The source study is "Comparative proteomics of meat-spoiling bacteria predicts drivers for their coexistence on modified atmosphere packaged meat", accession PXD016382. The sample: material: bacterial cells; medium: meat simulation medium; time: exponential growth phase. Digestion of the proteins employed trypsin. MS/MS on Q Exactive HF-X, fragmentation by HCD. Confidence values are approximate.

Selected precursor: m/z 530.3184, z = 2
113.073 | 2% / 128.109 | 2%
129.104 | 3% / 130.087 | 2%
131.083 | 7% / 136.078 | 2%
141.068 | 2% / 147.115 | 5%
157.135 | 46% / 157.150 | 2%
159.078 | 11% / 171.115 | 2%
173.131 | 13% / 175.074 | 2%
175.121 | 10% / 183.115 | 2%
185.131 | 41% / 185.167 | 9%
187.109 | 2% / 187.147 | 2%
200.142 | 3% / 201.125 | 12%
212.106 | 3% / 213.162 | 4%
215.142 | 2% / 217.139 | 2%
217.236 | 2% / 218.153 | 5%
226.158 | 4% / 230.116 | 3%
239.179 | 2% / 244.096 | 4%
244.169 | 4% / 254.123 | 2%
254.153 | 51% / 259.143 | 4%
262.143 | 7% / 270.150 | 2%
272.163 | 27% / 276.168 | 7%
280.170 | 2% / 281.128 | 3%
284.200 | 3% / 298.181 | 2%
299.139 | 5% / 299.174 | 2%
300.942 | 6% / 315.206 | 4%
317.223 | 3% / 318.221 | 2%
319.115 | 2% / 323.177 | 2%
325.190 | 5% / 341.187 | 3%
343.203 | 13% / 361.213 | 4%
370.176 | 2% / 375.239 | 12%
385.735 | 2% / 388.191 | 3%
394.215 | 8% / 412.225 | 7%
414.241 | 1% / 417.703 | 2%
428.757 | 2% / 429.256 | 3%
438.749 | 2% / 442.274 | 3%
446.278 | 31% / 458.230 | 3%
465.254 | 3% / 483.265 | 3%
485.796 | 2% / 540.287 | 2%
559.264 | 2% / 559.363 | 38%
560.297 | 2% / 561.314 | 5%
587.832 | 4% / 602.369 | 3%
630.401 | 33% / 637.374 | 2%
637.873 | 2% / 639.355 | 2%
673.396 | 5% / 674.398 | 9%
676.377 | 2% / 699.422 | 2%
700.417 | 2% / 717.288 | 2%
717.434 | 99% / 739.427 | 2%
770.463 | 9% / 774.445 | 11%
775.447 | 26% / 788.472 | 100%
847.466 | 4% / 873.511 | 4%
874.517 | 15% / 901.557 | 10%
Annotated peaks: 788.472 (y8), 717.434 (y7), 254.153 (b3-H2O), 157.135 (int(IA-CO)), 185.131 (int(IA)), 559.363 (y5), 630.401 (y6), 446.278 (y4), 272.163 (b3), 343.203 (b4), 173.131 (int(SI-CO)), 201.125 (int(SI)), 375.239 (y3), 159.078 (b2), 901.557 (y9), 175.121 (y1), 770.463 (y8-H2O), 412.225 (b5-H2O), 131.083 (a2), 276.168 (y2), 325.190 (b4-H2O), 315.206 (a4), 259.143 (y2-NH3), 244.169 (a3), 483.265 (b6-H2O), 212.106 (int(ASA-H2O)), 442.274 (y9-H2O++), 284.200 (int(IAV)), 230.116 (int(ASA)), 183.115 (int(SI-H2O)), 171.115 (int(AV)), 385.735 (y8-H2O++), 141.068 (b2-H2O), 699.422 (y7-H2O), 485.796 (y10-H2O++)
Top candidate: ASIASAIAVTR, probability 99%
Chemical formula: C45H82N14O15 | Monoisotopic mass: 1058.6084 Da | Intensity explained: 72% | Bond coverage: 9 of 10 | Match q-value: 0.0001 | Precursor neutral mass: 1058.622 Da